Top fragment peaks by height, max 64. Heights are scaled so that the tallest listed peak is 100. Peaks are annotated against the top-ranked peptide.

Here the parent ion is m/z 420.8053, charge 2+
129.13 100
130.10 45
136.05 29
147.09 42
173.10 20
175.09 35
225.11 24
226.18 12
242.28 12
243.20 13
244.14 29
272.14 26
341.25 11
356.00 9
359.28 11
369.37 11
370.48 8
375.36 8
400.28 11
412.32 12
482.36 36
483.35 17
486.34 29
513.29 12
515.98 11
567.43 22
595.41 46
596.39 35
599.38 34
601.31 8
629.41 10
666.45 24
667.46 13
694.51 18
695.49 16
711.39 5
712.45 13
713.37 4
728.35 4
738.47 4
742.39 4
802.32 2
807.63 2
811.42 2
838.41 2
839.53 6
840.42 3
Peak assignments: y1+ (175.09); y4+ (486.34); y5+ (599.38); y6+ (712.45); b2+ (242.28); b6+ (666.45); y6-H2O+ (694.51); b2-NH3+ (225.11); b6+ 13C (667.46); y6+ 13C (713.37)
Interpretation: KILVVLR
Confidence: leaning
Precursor neutral mass: 839.596 Da

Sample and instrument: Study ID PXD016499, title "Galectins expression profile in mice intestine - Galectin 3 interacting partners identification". Derived from Mus musculus. Recorded for this sample: strain: C57BL/6; material: jejunum enterocytes. Enzyme used for proteolysis: trypsin. Peptide fragmentation: HCD. The fragment scans are low resolution (about ±0.5 m/z).